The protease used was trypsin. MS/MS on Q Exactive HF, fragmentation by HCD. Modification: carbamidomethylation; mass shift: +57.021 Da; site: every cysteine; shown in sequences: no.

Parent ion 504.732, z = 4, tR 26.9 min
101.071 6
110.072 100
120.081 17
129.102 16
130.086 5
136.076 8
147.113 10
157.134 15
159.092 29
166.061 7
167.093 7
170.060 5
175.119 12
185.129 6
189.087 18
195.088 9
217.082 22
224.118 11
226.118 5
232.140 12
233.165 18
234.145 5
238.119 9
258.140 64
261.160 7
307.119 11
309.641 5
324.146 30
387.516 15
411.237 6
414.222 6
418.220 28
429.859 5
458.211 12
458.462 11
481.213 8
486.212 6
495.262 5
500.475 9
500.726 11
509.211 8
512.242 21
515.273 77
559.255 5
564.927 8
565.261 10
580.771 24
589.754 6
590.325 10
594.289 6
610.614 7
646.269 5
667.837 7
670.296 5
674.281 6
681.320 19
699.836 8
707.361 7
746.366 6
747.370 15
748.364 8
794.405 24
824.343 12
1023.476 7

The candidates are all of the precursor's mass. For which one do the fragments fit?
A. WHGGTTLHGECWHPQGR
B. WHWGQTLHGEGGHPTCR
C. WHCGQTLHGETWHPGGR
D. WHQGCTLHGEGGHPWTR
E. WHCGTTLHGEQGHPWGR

WHCGTTLHGEQGHPWGR, candidate E. Matching b and y ions: 5 for A, 5 for B, 5 for C, 4 for D and 12 for E.

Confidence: 99%
Peak annotations:
immonium Q 101.071
immonium H 110.072
immonium W 159.092
internal HG-CO 167.093
y1 175.119
internal HG 195.088
y2 232.140
y4^2+ 258.140
b2 324.146
y10^3+ 387.516
y3 418.220
y16^4+ 458.211
y16^4+ iso1 458.462
parent-NH3^4+ 500.475
parent-NH3^4+ iso1 500.726
y9^2+ 512.242
y4 515.273
y15^3+ 564.927
y15^3+ iso1 565.261
y10^2+ 580.771
y16^3+ 610.614
b12-NH3^2+ 674.281
y9 1023.476